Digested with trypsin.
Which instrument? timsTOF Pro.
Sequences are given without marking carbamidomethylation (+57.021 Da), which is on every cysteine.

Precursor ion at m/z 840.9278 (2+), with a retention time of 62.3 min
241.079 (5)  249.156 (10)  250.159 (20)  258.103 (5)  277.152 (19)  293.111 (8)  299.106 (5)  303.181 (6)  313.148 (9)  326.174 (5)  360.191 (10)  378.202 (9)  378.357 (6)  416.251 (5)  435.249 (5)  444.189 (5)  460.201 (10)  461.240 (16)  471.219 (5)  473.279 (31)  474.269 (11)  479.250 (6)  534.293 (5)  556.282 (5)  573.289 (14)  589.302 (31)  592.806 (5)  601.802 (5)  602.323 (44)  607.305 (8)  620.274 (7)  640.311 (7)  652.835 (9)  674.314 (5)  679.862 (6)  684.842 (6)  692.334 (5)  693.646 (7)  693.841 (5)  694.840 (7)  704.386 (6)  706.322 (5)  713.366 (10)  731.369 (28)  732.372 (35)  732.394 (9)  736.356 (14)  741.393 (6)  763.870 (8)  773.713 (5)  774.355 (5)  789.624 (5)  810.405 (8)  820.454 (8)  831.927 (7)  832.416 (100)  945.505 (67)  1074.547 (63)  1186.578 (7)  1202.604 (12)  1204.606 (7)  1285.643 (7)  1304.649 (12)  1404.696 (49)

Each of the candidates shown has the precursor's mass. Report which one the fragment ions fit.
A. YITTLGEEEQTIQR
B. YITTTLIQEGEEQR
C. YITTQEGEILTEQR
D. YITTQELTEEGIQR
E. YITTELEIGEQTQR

Option D, YITTQELTEEGIQR. How many b and y ions match? 7 for A, 7 for B, 11 for C, 15 for D and 7 for E.

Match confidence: 99%
Peaks accounted for: 832.416 y7; 945.505 y8; 1074.547 y9; 1404.696 y12; 602.323 y5; 473.279 y4; 589.302 b5-H2O; 731.369 y6; 277.152 b2; 461.240 b4-H2O; 736.356 b6; 1202.604 y10; 460.201 TTQE internal; 249.156 a2; 360.191 b3-H2O; 713.366 y6-H2O; 378.202 b3; 607.305 b5; 831.927 prec-H2O++; 1285.643 y11-H2O; 479.250 b4; 303.181 y2; 601.802 y10++; 592.806 y10-H2O++; 693.841 y12-H2O++